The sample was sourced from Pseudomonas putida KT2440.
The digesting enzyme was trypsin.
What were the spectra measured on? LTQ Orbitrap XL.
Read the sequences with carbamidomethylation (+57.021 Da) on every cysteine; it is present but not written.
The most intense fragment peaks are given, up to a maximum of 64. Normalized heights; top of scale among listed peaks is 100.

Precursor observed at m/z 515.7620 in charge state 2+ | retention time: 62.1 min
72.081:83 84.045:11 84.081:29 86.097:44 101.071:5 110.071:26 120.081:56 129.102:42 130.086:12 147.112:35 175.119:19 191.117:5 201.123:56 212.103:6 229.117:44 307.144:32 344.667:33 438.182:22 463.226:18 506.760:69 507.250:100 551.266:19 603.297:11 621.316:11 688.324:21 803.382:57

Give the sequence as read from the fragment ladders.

The uncharged mass of the precursor at m/z 515.7620 (2+) is 1029.509 Da.

Here is the y series, read from the C-terminus and starting from water plus a proton (19.018):
y1 147.112: +128.094 = K
y2 307.144: +160.032 = C(+57.02)
y3 438.182: +131.038 = M
y4 551.266: +113.084 = L/I
y5 688.324: +137.058 = H
From the last y ion to the intact peptide (MH+): 342.19 = a gap that could be R + W

Reading, N- to C-terminus: [342.19]HLMCK (unresolved stretches are given as masses). L stands for leucine or isoleucine, which have the same mass.

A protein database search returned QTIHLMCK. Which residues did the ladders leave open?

Gap 342.19 -> QTI (342.190)
Peptide mass: 1029.510 Da (calculated).

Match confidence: 99%
What each peak is: 147.112 = y1; 307.144 = y2; 438.182 = y3; 551.266 = y4; 688.324 = y5; 344.667 = y5 2+; 129.102 = y1-H2O; 130.086 = y1-NH3; 212.103 = b2-H2O; 463.226 = b4-NH3; 101.071 = a1; 506.760 = prec-H2O 2+; 507.250 = prec-NH3 2+; 84.045 = Q-NH3 immonium; 84.081 = K-NH3 immonium; 86.097 = L/I immonium; 110.071 = H immonium